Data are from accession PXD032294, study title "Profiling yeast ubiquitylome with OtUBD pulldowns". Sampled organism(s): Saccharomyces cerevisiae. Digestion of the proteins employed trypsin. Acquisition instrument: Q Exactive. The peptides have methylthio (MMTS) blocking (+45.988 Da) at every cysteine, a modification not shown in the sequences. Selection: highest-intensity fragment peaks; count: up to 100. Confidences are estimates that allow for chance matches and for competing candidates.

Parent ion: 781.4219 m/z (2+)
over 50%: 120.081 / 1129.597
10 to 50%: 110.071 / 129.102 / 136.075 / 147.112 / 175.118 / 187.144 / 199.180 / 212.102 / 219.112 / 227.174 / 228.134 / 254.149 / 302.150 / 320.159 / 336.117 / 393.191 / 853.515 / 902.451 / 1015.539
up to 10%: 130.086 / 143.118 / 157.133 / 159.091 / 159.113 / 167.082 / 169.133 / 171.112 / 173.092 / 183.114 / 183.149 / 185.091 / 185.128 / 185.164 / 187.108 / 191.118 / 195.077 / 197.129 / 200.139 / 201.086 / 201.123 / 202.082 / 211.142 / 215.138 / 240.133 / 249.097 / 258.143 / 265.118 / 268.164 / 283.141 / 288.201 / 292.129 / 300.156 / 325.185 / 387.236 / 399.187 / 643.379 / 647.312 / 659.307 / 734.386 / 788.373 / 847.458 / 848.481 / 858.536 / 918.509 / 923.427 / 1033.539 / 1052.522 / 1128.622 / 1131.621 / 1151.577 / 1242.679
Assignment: FATIPNAILLDSMR - 0.99
Chemical formula: C70H116N18O20S; Share of listed intensity explained: 40%; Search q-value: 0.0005; From protein: Inhibitory regulator protein IRA2 (IRA2, P19158); Residues: 1281-1294
Fragment ions: imm. F = 120.081, y1 = 175.118, a2 = 191.118, b2 = 219.112, internal PNA = 283.141, b3-H2O = 302.150, b3 = 320.159, internal IPN = 325.185, y3 = 393.191, y6 = 734.386, y7 = 847.458, y8 = 918.509, y10 = 1129.597, y11 = 1242.679